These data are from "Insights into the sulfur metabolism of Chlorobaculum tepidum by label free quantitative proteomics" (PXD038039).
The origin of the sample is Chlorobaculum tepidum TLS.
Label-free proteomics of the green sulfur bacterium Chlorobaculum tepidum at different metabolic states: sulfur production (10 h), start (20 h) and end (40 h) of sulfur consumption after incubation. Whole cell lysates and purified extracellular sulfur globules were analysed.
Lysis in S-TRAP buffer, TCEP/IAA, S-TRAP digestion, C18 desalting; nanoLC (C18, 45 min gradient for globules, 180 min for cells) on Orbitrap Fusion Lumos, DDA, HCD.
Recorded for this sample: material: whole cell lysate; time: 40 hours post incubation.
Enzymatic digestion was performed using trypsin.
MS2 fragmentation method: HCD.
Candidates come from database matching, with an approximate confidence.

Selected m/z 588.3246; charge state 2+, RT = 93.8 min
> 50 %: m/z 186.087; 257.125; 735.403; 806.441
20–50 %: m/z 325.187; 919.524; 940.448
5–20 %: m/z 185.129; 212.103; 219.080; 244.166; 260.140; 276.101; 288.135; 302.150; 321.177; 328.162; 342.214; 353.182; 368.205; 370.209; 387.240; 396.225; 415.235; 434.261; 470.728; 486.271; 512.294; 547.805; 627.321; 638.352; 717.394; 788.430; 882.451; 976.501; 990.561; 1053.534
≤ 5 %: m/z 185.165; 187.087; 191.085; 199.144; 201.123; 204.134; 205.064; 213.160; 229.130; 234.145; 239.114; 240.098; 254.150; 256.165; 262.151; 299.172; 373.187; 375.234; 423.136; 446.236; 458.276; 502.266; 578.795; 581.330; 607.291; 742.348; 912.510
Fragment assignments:
m/z 234.15: y2
m/z 321.18: y3
m/z 434.26: y4
m/z 581.33: y5
m/z 638.35: y6
m/z 735.40: y7
m/z 368.21: y7²⁺
m/z 806.44: y8
m/z 919.52: y9
m/z 990.56: y10
m/z 186.09: b2
m/z 257.13: b3
m/z 370.21: b4
m/z 717.39: y7-H2O
m/z 788.43: y8-H2O
m/z 239.11: b3-H2O
m/z 240.10: b3-NH3
m/z 353.18: b4-NH3
m/z 229.13: a3
m/z 342.21: a4
m/z 185.13: AI internal
m/z 201.12: IS internal
m/z 256.17: AIA internal
m/z 299.17: NAI internal
m/z 302.15: PGF internal
m/z 373.19: APGF internal
m/z 415.24: PGFI internal
m/z 502.27: PGFIS internal
Call: ANAIAPGFISSK [0.99]
Matched intensity: 65%; Bond coverage: 9 of 11; Neutral mass: 1174.635 Da; Order taken from the database: A1-N2, S11-K12